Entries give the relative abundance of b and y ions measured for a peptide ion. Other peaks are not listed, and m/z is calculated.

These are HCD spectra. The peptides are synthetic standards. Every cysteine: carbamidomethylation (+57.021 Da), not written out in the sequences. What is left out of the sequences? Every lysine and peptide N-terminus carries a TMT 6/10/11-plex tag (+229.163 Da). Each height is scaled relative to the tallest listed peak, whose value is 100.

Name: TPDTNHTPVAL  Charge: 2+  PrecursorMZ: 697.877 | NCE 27
203.139 [3] = y2
331.218 [10] = b1
399.260 [100] = y4
448.227 [23] = b6^2
498.751 [90] = b7^2
500.308 [13] = y5
543.298 [13] = b3
547.277 [3] = b8^2
596.812 [67] = b9^2
632.330 [60] = b10^2
758.388 [13] = b5
895.447 [17] = b6
996.495 [53] = b7

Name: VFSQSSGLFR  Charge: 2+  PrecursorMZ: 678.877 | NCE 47
175.119 [100] = y1
322.187 [15] = y2
329.239 [71] = b1
397.711 [1] = y7^2
435.271 [4] = y3
476.307 [33] = b2
492.293 [8] = y4
563.339 [24] = b3
579.325 [6] = y5
666.357 [7] = y6
691.398 [13] = b4
778.430 [8] = b5
794.416 [4] = y7
865.462 [7] = b6
881.448 [5] = y8
922.483 [13] = b7
1028.516 [7] = y9
1035.567 [1] = b8

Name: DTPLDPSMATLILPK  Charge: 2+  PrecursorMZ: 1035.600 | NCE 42
345.197 [49] = b1
376.276 [27] = y1
446.245 [35] = b2
473.328 [95] = y2
543.298 [2] = b3
586.413 [16] = y3
656.382 [15] = b4
771.409 [100] = b5
955.493 [9] = b7
1086.534 [1] = b8
1157.571 [3] = b9
1258.619 [3] = b10
1371.703 [2] = b11

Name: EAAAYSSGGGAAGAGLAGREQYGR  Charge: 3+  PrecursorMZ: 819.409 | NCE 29
175.119 [17] = y1
232.140 [3] = y2
359.213 [38] = b1
395.204 [4] = y3
430.250 [29] = b2
433.217 [3] = y7^2
468.736 [3] = y8^2
501.287 [38] = b3
523.262 [24] = y4
525.278 [3] = y9^2
553.789 [6] = y10^2
572.324 [50] = b4
589.307 [3] = y11^2
617.818 [6] = y12^2
652.305 [10] = y5
653.337 [8] = y13^2
688.855 [3] = y14^2
717.366 [6] = y15^2
735.387 [44] = b5
745.877 [4] = y16^2
774.387 [10] = y17^2
808.406 [3] = y6
817.903 [14] = y18^2
822.419 [22] = b6
861.419 [31] = y19^2
902.961 [8] = b19^2
909.452 [6] = b7
942.951 [39] = y20^2
966.473 [7] = b8
967.482 [24] = b20^2
978.470 [43] = y21^2
1013.988 [42] = y22^2
1023.494 [7] = b9
1031.511 [14] = b21^2
1049.507 [62] = y23^2
1080.516 [15] = b10
1106.570 [3] = y10
1113.043 [7] = b22^2
1141.554 [28] = b23^2
1151.553 [100] = b11
1177.607 [3] = y11
1222.590 [7] = b12
1279.612 [4] = b13
1350.649 [3] = b14
1407.670 [4] = b15

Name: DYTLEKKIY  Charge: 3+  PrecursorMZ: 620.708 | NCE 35
182.081 [8] = y1
345.197 [100] = b1
505.344 [75] = y4^2
508.260 [25] = b2
569.865 [15] = y5^2
604.850 [32] = b6^2
609.308 [36] = b3
626.407 [30] = y6^2
652.423 [24] = y3
676.931 [37] = y7^2
722.392 [18] = b4
758.463 [88] = y8^2

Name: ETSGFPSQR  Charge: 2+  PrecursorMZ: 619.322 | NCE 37
175.119 [44] = y1
303.178 [4] = y2
359.213 [25] = b1
390.210 [2] = y3
460.260 [8] = b2
487.262 [20] = y4
547.292 [9] = b3
604.314 [72] = b4
634.331 [4] = y5
691.352 [10] = y6
751.382 [100] = b5
778.384 [18] = y7
848.435 [3] = b6
879.432 [47] = y8
935.467 [15] = b7
1063.526 [17] = b8

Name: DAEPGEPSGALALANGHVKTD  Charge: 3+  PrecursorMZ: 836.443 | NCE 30
345.197 [5] = b1
414.742 [11] = y5^2
416.234 [3] = b2
443.253 [17] = y6^2
500.275 [6] = y7^2
535.793 [7] = y8^2
545.277 [42] = b3
592.350 [32] = y3
642.330 [1] = b4
684.396 [3] = y11^2
691.419 [16] = y4
699.351 [5] = b5
748.425 [2] = y13^2
828.394 [100] = b6
840.468 [9] = y15^2
885.499 [22] = y6
908.955 [5] = b17^2
958.489 [6] = b18^2
982.026 [8] = y18^2
999.542 [18] = y7
1012.478 [5] = b8
1069.500 [6] = b9
1070.579 [22] = y8
1082.066 [2] = y20^2
1140.537 [32] = b10
1183.663 [11] = y9
1253.621 [10] = b11
1254.700 [10] = y10
1324.658 [20] = b12
1367.784 [3] = y11
1437.742 [7] = b13
1508.779 [7] = b14
1622.822 [2] = b15
1679.844 [1] = b16